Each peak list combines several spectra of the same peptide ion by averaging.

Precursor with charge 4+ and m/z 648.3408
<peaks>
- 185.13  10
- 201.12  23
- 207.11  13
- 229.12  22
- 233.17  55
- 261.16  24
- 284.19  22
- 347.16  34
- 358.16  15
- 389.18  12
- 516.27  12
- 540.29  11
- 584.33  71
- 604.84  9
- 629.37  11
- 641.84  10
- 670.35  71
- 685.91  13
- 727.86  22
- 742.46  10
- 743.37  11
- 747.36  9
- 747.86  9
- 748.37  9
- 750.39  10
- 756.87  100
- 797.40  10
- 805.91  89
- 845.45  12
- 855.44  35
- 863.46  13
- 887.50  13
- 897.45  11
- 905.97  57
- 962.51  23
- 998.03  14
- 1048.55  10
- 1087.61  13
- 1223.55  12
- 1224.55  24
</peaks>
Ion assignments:
y11^2: 584.33
y12^2 +N(deam): 641.84
y13^2 +G: 670.35
y14^2 +D: 727.86
y16^2 +VG: 805.91
y18^2 +TV: 905.97
y19^2 +L: 962.51
y20^2 +A: 998.03
y21^2 +T: 1048.55
b2 +IF: 261.16
y15-H2O^2: 747.36
y15-NH3^2: 747.86
y16-NH3^2: 797.40
y18-NH3^2: 897.45
b8-H2O: 863.46
a2: 233.17
int. AL: 185.13
int. TV: 201.12
y15-NH3^2+i: 748.37
Interpretation: IFSFTALTVVGDGN(deam)GRVGFGYGKAR
Posterior probability: 99%
PTMs: deamidation on N14
Formula: C118H180N32O34
Theoretical neutral mass: 2589.3340 Da
Share of listed intensity explained: 57%
Organism: Escherichia coli
Order not shown by the fragments: I1-F2, S3-F4, T8-V9, V10-G11, G15-R25

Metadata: Sample organism: Escherichia coli. The experiment used HCD for fragmentation.